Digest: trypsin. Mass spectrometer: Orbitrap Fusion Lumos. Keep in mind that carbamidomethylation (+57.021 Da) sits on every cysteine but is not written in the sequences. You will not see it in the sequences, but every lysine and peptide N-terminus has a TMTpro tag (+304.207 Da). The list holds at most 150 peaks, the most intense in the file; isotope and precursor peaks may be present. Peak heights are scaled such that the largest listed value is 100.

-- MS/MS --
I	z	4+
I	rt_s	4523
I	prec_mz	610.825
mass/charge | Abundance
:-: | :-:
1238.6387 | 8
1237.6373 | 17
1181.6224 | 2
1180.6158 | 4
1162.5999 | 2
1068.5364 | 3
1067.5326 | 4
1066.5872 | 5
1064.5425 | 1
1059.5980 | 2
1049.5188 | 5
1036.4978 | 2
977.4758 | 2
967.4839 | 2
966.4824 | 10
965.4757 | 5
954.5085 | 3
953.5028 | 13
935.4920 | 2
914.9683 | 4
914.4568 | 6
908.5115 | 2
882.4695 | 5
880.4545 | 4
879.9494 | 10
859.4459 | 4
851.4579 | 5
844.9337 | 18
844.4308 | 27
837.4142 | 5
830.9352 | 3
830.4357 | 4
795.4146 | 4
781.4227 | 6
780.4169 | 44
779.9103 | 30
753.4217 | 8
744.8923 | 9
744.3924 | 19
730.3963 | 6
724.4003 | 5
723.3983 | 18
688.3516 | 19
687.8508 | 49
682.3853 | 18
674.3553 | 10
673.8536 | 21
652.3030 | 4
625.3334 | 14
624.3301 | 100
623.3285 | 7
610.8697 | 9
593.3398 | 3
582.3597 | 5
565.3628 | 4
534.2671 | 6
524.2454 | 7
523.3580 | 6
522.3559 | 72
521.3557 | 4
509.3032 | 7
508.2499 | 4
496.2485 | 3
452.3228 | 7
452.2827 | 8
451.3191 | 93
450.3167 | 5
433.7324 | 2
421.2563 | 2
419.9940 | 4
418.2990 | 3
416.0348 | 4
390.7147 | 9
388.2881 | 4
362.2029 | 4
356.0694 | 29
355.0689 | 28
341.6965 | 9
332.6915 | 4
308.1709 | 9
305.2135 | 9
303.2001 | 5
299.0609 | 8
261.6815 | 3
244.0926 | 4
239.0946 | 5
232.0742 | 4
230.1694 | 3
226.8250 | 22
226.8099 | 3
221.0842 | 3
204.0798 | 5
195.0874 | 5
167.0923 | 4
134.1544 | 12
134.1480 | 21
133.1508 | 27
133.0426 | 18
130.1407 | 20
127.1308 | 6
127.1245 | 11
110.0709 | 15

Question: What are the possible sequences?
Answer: FGDVGADTLGHIAEACAK (0.99)

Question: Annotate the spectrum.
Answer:
451.3191	y1
522.3559	y2
261.6815	y2²⁺
682.3853	y3
341.6965	y3²⁺
753.4217	y4
882.4695	y5
953.5028	y6
1066.5872	y7
795.4146	y12²⁺
859.4459	y14²⁺
452.2827	b1
509.3032	b2
624.3301	b3
723.3983	b4
780.4169	b5
851.4579	b6
966.4824	b7
1067.5326	b8
1180.6158	b9
1237.6373	b10
687.8508	b11²⁺
744.3924	b12²⁺
779.9103	b13²⁺
844.4308	b14²⁺
879.9494	b15²⁺
935.4920	y6-H2O
1049.5188	b8-H2O
1162.5999	b9-H2O
167.0923	int(GH-CO)
195.0874	int(GH)
204.0798	int(AC-CO)
232.0742	int(AC)
244.0926	int(GAD)
308.1709	int(LGH)
421.2563	int(LGHI)
110.0709	Imm-H
133.0426	Imm-C(cam)
305.2135	intact tag
127.1245	reporter
127.1308	reporter
130.1407	reporter
133.1508	reporter
134.1480	reporter
134.1544	reporter
452.3228	y1 isotope
523.3580	y2 isotope
625.3334	b3 isotope
688.3516	b11²⁺ isotope
724.4003	b4 isotope
744.8923	b12²⁺ isotope
781.4227	b5 isotope
844.9337	b14²⁺ isotope
880.4545	b15²⁺ isotope
954.5085	y6 isotope
967.4839	b7 isotope
1068.5364	b8 isotope
1181.6224	b9 isotope
1238.6387	b10 isotope

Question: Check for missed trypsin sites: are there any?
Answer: No site was missed.